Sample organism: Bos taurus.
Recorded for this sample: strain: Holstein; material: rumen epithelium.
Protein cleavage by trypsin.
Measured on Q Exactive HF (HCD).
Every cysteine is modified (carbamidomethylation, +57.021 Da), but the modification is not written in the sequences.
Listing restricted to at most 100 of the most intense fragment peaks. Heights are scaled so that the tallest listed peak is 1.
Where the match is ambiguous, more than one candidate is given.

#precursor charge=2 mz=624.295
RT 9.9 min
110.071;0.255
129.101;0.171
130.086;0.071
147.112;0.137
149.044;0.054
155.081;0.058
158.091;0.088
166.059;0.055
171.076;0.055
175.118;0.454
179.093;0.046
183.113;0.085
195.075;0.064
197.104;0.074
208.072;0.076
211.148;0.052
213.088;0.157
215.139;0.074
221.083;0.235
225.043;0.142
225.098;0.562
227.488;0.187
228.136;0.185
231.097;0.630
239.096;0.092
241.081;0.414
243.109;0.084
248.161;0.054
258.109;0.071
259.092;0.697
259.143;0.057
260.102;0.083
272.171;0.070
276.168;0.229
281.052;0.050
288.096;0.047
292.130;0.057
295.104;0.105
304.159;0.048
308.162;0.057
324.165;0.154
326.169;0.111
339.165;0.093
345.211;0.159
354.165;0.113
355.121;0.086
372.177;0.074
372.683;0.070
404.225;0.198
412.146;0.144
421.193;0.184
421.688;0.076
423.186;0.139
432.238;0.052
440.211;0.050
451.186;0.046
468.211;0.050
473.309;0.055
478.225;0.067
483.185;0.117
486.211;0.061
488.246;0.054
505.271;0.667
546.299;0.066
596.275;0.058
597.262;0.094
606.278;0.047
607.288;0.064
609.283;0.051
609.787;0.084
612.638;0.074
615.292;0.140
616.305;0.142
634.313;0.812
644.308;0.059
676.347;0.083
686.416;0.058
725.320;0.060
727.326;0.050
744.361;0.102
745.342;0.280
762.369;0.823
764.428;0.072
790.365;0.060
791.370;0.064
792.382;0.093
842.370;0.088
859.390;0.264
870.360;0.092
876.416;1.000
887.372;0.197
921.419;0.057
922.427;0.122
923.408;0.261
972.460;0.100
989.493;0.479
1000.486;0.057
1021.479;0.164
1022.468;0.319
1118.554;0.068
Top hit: EELNQETQTR
Match probability: 0.99
Mods: none
Elemental formula: C49H82N16O22
Bond coverage: 9 of 9
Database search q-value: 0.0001
Taxon: Bos taurus
Measured neutral mass: 1246.575 Da
Residues the ladder does not order: none
Explained peaks: y7 at 876.416, y6 at 762.369, y5 at 634.313, b2 at 259.092, y4 at 505.271, a2 at 231.097, y8 at 989.493, y1 at 175.118, b2-H2O at 241.081, y6-NH3 at 745.342, y7-NH3 at 859.390, y2 at 276.168, y3 at 404.225, internal-LN at 228.136, y5-H2O at 616.305, p-H2O++ at 615.292, b3-H2O at 354.165, y6-H2O at 744.361, y8-NH3 at 972.460, y1-NH3 at 158.091, internal-NQ at 243.109, b3 at 372.177, internal-QE at 258.109, y6-H2O++ at 372.683, y9 at 1118.554, b4 at 486.211, b6-H2O at 725.320, b5-H2O at 596.275, y2-NH3 at 259.143, y4-NH3 at 488.246, b4-H2O at 468.211